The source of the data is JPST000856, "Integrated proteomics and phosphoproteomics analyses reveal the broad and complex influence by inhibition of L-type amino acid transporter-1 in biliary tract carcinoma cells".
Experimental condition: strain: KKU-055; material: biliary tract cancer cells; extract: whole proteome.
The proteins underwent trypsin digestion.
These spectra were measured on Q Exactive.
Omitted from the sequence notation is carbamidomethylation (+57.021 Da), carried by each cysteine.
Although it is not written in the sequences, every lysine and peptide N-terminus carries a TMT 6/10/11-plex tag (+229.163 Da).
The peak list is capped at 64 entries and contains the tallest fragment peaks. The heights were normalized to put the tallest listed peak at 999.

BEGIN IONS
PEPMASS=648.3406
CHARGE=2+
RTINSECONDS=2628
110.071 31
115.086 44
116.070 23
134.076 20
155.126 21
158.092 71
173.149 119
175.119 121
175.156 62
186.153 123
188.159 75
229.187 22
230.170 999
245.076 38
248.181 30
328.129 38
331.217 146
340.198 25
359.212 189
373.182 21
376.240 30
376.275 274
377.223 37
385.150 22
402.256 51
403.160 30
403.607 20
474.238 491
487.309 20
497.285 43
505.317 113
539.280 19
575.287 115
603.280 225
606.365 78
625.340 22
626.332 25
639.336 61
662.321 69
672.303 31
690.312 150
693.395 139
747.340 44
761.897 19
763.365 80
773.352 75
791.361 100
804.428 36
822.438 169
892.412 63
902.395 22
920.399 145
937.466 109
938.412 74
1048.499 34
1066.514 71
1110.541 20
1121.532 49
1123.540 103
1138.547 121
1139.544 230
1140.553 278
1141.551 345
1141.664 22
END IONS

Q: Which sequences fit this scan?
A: EDESTEK - very strong

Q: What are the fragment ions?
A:
mz,ion
376.28,y1
505.32,y2
606.37,y3
693.40,y4
822.44,y5
937.47,y6
359.21,b1
474.24,b2
603.28,b3
690.31,b4
791.36,b5
920.40,b6
487.31,y2-H2O
804.43,y5-H2O
672.30,b4-H2O
773.35,b5-H2O
902.40,b6-H2O
331.22,a1
575.29,a3
662.32,a4
763.37,a5
892.41,a6
639.34,parent-H2O^2
245.08,int DE
230.17,intact tag

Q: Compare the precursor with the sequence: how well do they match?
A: Theoretical m/z = 648.3402, thus error = +0.6 ppm.

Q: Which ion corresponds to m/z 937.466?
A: The ion y6 gives the peak at m/z 937.466; it corresponds to the last 6 residues (DESTEK), charge 1+.